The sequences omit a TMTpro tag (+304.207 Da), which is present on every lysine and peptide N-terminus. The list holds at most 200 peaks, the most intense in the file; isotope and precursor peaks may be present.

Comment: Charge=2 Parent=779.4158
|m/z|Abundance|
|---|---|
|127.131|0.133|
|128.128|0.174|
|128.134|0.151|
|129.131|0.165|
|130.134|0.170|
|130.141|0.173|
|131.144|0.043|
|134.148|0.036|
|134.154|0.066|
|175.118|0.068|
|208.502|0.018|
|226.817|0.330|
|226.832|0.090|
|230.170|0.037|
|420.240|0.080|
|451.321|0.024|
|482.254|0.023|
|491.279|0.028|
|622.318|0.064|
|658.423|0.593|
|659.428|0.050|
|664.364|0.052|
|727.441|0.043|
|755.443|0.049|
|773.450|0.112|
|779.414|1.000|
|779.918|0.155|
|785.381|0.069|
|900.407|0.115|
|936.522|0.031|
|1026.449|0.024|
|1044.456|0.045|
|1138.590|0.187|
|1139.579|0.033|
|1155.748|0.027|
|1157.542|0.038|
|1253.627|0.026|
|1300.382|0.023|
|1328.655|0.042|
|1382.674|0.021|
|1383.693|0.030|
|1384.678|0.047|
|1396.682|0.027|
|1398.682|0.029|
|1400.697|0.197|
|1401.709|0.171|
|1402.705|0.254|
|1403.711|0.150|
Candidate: DAMYN[Deamidated]GSLLIR
Est. probability: 0.99
Calculated mass: 1556.8193 Da | Mass error: -1.5 ppm | Share of listed intensity explained: 69% | Backbone bonds with an ion: 8 of 10 | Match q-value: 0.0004 | Measured neutral mass: 1556.817 Da
Assigned peaks: 175.118 is y1 | 658.423 is y6 | 773.450 is y7 | 1138.590 is y10 | 420.240 is b1 | 491.279 is b2 | 622.318 is b3 | 785.381 is b4 | 900.407 is b5 | 1044.456 is b7 | 1157.542 is b8 | 755.443 is y7-H2O | 1026.449 is b7-H2O | 779.414 is parent 2+ | 127.131 is reporter ion | 128.128 is reporter ion | 128.134 is reporter ion | 129.131 is reporter ion | 130.134 is reporter ion | 130.141 is reporter ion | 131.144 is reporter ion | 134.148 is reporter ion | 134.154 is reporter ion | 659.428 is y6 isotope | 779.918 is parent 2+ isotope

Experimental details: Protease: trypsin. The data come from Orbitrap Fusion Lumos.